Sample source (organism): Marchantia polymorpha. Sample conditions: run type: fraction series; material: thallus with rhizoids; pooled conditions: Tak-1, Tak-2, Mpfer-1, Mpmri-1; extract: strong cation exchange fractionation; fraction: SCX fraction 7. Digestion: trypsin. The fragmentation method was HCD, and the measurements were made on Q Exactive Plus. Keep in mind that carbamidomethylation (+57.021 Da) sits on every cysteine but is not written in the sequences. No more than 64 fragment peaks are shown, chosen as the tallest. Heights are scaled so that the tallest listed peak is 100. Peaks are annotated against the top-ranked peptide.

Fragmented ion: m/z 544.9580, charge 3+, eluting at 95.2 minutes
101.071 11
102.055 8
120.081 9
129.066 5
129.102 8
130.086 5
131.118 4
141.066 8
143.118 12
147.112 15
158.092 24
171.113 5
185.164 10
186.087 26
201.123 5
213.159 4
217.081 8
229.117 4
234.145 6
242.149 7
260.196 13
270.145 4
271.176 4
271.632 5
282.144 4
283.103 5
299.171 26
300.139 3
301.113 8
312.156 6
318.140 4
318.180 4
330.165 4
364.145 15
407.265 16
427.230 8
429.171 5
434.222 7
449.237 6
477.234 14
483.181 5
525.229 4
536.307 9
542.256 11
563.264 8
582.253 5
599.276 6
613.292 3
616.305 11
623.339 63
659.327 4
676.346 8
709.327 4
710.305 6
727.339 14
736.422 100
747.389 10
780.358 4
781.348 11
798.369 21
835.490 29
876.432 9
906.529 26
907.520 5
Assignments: 736.42 (y6); 623.34 (y5); 835.49 (y7); 186.09 (b2); 299.17 (b3); 906.53 (y8); 158.09 (a2); 798.37 (b8); 407.27 (y3); 147.11 (y1); 727.34 (b7); 477.23 (internal ISEF); 260.20 (y2); 143.12 (internal AV-28); 781.35 (b8-17); 542.26 (b5); 101.07 (imm. Q); 185.16 (internal VI-28); 536.31 (y4); 120.08 (imm. F); 102.06 (imm. E); 427.23 (b4); 217.08 (internal SE); 129.10 (y1-18); 301.11 (internal QDG); 242.15 (internal LQ); 599.28 (b6); 312.16 (internal ISE-18); 710.31 (b7-17); 429.17 (internal QDGQ); 201.12 (internal IS); 130.09 (y1-17); 582.25 (b6-17); 171.11 (internal AV); 330.17 (internal ISE); 780.36 (b8-18); 525.23 (b5-17); 271.18 (a3); 709.33 (b7-18); 213.16 (internal VI); 282.14 (b3-17)
What it could be:
#1 NALQDGQAVISEFLK, 99%
Modified residues: none
Molecular formula: C72H117N19O24
Precursor mass error: +0.2 ppm
Explained intensity: 80%
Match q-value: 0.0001
Residues the ladder does not order: N1-A2